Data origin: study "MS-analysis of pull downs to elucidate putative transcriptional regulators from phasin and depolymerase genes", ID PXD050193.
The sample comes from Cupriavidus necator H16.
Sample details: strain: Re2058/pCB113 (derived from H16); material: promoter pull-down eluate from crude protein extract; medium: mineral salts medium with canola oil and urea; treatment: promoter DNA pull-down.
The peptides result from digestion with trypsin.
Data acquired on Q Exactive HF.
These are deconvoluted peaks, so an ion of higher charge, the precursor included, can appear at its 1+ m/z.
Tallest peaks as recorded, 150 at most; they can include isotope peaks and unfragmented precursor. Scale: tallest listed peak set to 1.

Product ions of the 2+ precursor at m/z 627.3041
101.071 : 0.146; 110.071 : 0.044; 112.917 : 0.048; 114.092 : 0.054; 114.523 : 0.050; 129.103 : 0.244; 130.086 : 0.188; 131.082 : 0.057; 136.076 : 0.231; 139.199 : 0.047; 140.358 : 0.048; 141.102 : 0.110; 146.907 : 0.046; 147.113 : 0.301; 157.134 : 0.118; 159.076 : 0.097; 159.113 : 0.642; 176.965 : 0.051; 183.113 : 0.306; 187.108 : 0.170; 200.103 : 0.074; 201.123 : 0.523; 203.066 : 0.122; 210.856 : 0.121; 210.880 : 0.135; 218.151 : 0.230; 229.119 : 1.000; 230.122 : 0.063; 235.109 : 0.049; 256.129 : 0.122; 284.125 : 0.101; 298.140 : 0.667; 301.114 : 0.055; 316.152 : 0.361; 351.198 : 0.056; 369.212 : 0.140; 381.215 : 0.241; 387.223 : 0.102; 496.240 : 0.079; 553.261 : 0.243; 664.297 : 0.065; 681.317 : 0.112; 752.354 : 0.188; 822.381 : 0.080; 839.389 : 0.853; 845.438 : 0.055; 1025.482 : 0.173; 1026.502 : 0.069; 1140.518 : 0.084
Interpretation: LDSVSAQGDYAK (99%)
Calculated monoisotopic mass: 1252.5935 Da
Precursor mass error: +0.1 ppm
Bond coverage: 11 of 11
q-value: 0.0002
Neutral mass: 1252.594 Da
Order not shown by the fragments: none
Annotated peaks: 147.113 y1 | 218.151 y2 | 381.215 y3 | 496.240 y4 | 553.261 y5 | 681.317 y6 | 752.354 y7 | 839.389 y8 | 1025.482 y10 | 1140.518 y11 | 229.119 b2 | 316.152 b3 | 129.103 y1-H2O | 130.086 y1-NH3 | 664.297 y6-NH3 | 298.140 b3-H2O | 201.123 a2 | 131.082 internal SA-CO | 159.076 internal SA | 159.113 internal SV-CO | 187.108 internal SV | 200.103 internal AQ | 203.066 internal DS | 235.109 internal YA | 301.114 internal QGD | 101.071 immonium Q | 136.076 immonium Y | 230.122 b2 13C